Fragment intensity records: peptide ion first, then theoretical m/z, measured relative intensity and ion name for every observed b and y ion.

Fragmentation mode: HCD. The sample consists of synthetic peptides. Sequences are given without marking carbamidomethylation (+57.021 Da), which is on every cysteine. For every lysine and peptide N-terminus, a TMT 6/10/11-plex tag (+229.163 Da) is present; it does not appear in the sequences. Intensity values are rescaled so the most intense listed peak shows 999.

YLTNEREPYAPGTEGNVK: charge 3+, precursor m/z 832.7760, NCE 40
- 376.276 | 999 y1
- 393.234 | 519 b1
- 506.318 | 370 b2
- 646.409 | 330 y4
- 1030.573 | 300 y8
- 721.408 | 250 b4
- 475.344 | 230 y2
- 850.451 | 230 b5
- 607.365 | 220 b3
- 503.780 | 130 b6^2
- 589.387 | 120 y3
- 698.359 | 120 b9^2
- 775.451 | 120 y5
- 933.520 | 110 y7
- 876.499 | 100 y6
- 1101.610 | 70 y9
- 515.790 | 60 y8^2
- 733.878 | 60 b10^2
- 823.939 | 60 y13^2
- 1006.552 | 60 b6
- 1135.594 | 50 b7
- 1361.726 | 50 y11
- 568.301 | 40 b7^2
- 616.827 | 40 b8^2
- 1466.748 | 40 b10
- 810.915 | 30 b12^2
- 925.960 | 30 b14^2
- 954.470 | 30 b15^2
- 1011.492 | 30 b16^2
- 1395.711 | 30 b9

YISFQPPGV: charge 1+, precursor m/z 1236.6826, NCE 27
- 868.477 | 999 b5
- 369.213 | 270 y4
- 740.418 | 140 b4
- 506.318 | 90 b2
- 593.350 | 80 b3
- 393.234 | 50 b1
- 272.160 | 40 y3
- 965.529 | 40 b6
- 1119.604 | 20 b8

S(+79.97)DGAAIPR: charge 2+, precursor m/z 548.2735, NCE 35
- 584.352 | 999 y6
- 272.172 | 909 y2
- 512.195 | 509 b2
- 824.375 | 400 b6
- 711.291 | 390 b5
- 175.119 | 380 y1
- 640.254 | 220 b4
- 456.293 | 200 y4
- 699.378 | 200 y7
- 385.256 | 190 y3
- 397.169 | 170 b1
- 527.330 | 90 y5
- 569.217 | 70 b3

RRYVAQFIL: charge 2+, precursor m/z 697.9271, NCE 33
- 575.838 | 999 b7^2
- 632.380 | 999 b8^2
- 502.304 | 519 b6^2
- 438.274 | 110 b5^2
- 245.186 | 100 y2
- 386.271 | 100 b1
- 542.372 | 100 b2
- 1009.583 | 90 y8
- 690.419 | 80 y6
- 402.756 | 60 b4^2
- 1150.668 | 50 b7
- 875.541 | 40 b5
- 1003.600 | 30 b6

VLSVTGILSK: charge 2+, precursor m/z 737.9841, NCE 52
- 329.239 | 999 b1
- 442.323 | 490 b2
- 529.355 | 480 b3
- 463.308 | 180 y2
- 376.276 | 170 y1
- 576.392 | 110 y3
- 628.423 | 100 b4
- 786.492 | 100 b6
- 746.497 | 30 y5
- 689.476 | 10 y4
- 847.545 | 10 y6

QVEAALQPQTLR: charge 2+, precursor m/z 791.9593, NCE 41
- 358.229 | 999 b1
- 728.414 | 909 b5
- 175.119 | 619 y1
- 657.377 | 569 b4
- 586.340 | 509 b3
- 841.498 | 490 b6
- 997.579 | 400 y9
- 1225.690 | 400 y11
- 614.362 | 370 y5
- 969.557 | 360 b7
- 457.297 | 340 b2
- 1126.621 | 330 y10
- 926.542 | 180 y8
- 855.505 | 130 y7
- 288.203 | 110 y2
- 742.421 | 110 y6
- 389.251 | 90 y3

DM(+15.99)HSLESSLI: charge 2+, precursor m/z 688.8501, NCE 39
- 479.729 | 999 b6^2
- 345.197 | 807 b1
- 415.207 | 461 b5^2
- 516.755 | 288 y9^2
- 629.291 | 269 b3
- 716.323 | 231 b4
- 492.233 | 211 b2
- 523.245 | 192 b7^2
- 245.186 | 154 y2
- 132.102 | 96 y1
- 829.408 | 96 b5
- 566.761 | 58 b8^2
- 958.450 | 58 b6
- 748.409 | 19 y7

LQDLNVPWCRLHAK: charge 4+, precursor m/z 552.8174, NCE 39
- 648.863 | 999 y8^2
- 586.340 | 490 b3
- 813.467 | 310 b5
- 600.337 | 230 y7^2
- 699.424 | 170 b4
- 507.297 | 100 y6^2
- 432.911 | 90 y8^3
- 447.313 | 90 y2
- 376.276 | 80 y1
- 471.313 | 80 b2
- 343.254 | 70 b1
- 584.372 | 50 y3
- 698.398 | 50 y9^2
- 697.456 | 30 y4
- 755.419 | 30 y10^2
- 912.535 | 20 b6
- 292.690 | 10 y3^2

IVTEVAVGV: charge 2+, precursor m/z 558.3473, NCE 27
- 842.518 | 999 b6
- 771.481 | 380 b5
- 672.413 | 320 b4
- 175.108 | 220 y2
- 274.176 | 160 y3
- 941.587 | 150 b7
- 118.086 | 40 y1
- 998.608 | 40 b8
- 345.213 | 30 y4
- 343.254 | 20 b1
- 442.323 | 20 b2
- 543.370 | 20 b3

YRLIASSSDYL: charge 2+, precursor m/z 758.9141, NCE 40
- 611.835 | 999 b9^2
- 1222.663 | 250 b9
- 295.165 | 130 y2
- 549.335 | 80 b2
- 554.322 | 80 b8^2
- 467.290 | 70 b6^2
- 510.806 | 70 b7^2
- 393.234 | 60 b1
- 132.102 | 50 y1
- 423.774 | 40 b5^2
- 693.367 | 40 b10^2
- 662.419 | 30 b3
- 775.503 | 30 b4
- 846.540 | 20 b5
- 933.572 | 20 b6
- 1020.604 | 20 b7
- 1107.636 | 20 b8